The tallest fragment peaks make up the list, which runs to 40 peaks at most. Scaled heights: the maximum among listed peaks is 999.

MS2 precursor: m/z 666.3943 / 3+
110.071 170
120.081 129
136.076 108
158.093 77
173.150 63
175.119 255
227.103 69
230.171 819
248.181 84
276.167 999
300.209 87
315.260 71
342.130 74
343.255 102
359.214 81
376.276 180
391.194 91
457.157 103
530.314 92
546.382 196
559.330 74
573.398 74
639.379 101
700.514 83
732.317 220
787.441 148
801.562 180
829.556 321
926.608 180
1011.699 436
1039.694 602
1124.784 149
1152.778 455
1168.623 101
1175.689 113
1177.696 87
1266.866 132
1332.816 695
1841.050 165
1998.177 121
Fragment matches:
m/z 175.119: y1
m/z 276.167: y2
m/z 391.194: y3
m/z 732.317: y6
m/z 1168.623: y10
m/z 343.255: b1
m/z 700.514: b2
m/z 829.556: b3
m/z 926.608: b4
m/z 1039.694: b5
m/z 1152.778: b6
m/z 158.093: y1-17
m/z 315.260: a1
m/z 801.562: a3
m/z 1011.699: a5
m/z 1124.784: a6
m/z 227.103: internal EP
m/z 342.130: internal PED
m/z 457.157: internal PEDD
m/z 230.171: tag ion
Match: [TMT6plex]-IK[TMT6plex]EPLLLPEDDTR (prob. 0.99)
Modified residues: a TMT 6/10/11-plex tag on the N-terminus and a TMT 6/10/11-plex tag on K2 | Precursor error: +0.0 ppm | Bond coverage: 10 of 12 | Order not shown by the fragments: P8-D10

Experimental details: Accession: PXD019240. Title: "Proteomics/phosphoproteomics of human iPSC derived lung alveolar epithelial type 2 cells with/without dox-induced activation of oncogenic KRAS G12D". The sample originates from Homo sapiens. Sample conditions: strain: iPSC line with NKX2-1 GFP and SFTPC tdTomato reporters; material: iPSC-derived alveolar epithelial type 2 cells; genotype: doxycycline-inducible KRAS G12D in AAVS1; extract: whole proteome; tmt mix: doxycycline vs vehicle. The peptides result from digestion with trypsin. Spectra from Q Exactive HF-X. Fragment peaks have been charge-reduced to 1+ wherever their charge could be determined.